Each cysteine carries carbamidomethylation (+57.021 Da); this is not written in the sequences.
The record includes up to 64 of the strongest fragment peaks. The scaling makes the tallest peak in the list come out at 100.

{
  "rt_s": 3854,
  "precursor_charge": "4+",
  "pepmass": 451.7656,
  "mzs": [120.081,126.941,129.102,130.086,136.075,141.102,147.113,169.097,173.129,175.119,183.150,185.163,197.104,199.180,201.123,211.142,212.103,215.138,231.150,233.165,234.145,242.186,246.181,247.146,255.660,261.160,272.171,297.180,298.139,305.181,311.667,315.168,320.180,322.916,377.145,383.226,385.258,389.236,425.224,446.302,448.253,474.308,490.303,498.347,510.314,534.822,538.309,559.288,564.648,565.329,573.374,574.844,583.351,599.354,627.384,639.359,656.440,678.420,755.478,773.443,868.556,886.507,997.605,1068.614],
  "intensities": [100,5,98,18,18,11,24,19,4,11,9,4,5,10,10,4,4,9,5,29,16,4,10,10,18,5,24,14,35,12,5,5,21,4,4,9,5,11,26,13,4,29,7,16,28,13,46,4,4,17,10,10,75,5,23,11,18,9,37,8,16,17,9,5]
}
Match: GRPNLTPAEIKELIPR (firm)
Mods: none
Elemental formula: C80H138N24O23
Calculated monoisotopic mass: 1803.0367 Da
Backbone bonds with an ion: 12 of 15
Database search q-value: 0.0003
Measured neutral mass: 1803.033 Da
Order taken from the database: G1-N4
Marked peaks: 175.119 [y_1+], 197.104 [b_2-NH3+], 272.171 [y_2+], 298.139 [int PAE], 311.667 [b_6-NH3++], 320.180 [b_6++], 383.226 [int LTPA], 385.258 [y_3+], 389.236 [y_10+++], 425.224 [b_4+], 490.303 [y_8-H2O++], 498.347 [y_4+], 510.314 [a_5+], 534.822 [y_9++], 538.309 [b_5+], 574.844 [y_10-NH3++], 583.351 [y_10++], 627.384 [y_5+], 639.359 [b_6+], 755.478 [y_6+], 868.556 [y_7+], 997.605 [y_8+]

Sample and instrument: Cleaved with trypsin. Fragmentation by HCD.